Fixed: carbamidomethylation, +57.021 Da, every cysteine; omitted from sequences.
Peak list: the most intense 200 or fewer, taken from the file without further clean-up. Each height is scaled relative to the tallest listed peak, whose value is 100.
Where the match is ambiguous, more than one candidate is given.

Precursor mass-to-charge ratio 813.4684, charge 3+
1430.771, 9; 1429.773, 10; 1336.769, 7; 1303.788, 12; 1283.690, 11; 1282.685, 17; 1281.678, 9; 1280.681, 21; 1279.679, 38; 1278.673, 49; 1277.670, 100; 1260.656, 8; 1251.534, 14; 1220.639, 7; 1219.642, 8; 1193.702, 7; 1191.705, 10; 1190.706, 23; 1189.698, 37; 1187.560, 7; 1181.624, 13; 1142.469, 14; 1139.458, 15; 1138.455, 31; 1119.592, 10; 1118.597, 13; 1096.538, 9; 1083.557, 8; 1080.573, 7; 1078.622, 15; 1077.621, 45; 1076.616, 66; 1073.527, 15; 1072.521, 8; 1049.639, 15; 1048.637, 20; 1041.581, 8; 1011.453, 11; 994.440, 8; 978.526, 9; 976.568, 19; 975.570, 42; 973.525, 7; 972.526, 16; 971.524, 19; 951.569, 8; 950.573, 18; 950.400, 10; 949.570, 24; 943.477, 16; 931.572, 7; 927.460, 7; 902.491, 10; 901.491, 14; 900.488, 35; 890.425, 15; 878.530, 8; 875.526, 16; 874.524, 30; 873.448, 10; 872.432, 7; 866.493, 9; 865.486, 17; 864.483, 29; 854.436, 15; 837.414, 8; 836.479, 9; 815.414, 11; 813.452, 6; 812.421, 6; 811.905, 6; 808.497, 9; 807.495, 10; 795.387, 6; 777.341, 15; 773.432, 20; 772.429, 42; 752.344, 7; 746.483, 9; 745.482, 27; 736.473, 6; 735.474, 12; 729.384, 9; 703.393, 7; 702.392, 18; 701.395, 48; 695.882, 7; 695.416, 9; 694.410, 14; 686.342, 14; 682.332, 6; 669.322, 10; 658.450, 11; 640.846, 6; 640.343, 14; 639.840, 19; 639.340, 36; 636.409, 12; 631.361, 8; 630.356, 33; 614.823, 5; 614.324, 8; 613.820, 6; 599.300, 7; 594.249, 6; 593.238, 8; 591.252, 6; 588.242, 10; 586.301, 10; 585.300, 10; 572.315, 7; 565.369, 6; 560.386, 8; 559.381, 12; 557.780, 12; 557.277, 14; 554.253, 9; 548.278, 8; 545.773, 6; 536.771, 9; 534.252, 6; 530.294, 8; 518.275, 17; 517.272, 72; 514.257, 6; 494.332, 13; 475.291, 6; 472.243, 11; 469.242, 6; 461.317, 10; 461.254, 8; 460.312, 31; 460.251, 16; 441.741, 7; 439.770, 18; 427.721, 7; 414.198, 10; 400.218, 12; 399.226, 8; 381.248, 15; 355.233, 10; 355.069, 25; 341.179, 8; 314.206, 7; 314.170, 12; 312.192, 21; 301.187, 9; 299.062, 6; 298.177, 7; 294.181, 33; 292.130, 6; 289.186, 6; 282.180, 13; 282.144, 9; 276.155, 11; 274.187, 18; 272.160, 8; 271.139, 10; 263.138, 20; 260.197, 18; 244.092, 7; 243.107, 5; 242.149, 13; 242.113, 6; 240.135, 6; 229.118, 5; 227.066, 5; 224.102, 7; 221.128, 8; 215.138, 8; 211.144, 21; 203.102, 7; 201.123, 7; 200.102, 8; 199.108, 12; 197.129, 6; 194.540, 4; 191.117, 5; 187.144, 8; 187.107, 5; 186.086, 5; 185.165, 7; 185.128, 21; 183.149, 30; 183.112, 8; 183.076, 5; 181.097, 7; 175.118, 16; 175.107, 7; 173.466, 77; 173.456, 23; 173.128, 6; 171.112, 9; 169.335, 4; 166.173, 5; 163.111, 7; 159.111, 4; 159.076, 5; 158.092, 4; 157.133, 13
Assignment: unknown
Neutral mass: 2437.383 Da

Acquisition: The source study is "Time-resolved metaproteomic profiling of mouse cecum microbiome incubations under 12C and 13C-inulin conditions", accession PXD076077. Proteins were proteolysed with trypsin. Mass spectrometer Orbitrap Fusion, fragmentation HCD.